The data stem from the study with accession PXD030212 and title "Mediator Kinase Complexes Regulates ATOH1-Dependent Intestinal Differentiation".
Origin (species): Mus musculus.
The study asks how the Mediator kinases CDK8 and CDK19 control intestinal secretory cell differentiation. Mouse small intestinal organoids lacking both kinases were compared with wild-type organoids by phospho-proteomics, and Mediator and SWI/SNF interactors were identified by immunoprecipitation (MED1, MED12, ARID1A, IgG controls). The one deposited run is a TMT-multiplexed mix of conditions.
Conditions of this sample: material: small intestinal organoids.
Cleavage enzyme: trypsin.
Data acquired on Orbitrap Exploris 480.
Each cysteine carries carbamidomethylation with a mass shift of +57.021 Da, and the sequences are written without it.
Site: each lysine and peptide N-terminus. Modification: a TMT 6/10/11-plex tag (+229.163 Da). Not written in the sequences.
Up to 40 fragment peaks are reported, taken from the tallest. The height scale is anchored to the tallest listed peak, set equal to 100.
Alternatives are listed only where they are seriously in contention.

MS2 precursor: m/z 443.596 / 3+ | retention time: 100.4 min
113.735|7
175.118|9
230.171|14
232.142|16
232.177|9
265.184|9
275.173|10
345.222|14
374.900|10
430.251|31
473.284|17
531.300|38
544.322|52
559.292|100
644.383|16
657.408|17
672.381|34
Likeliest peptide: AEELLAQLGR
How sure: 0.99
Also possible: nothing close
Modifications: only the fixed ones
Formula: C55[13C]4H102N15[15N]O18
Explained intensity: 89%
Bond coverage: 8 of 9
From protein: Myosin-14 (Myh14, Q6URW6)
Protein positions: 1099-1108
Measured neutral mass: 1327.766 Da
Labelled peaks: y1 (175.118) | intact tag (230.171) | y2 (232.142) | y3 (345.222) | b2 (430.251) | y4 (473.284) | a3 (531.300) | y5 (544.322) | b3 (559.292) | a4 (644.383) | y6 (657.408) | b4 (672.381)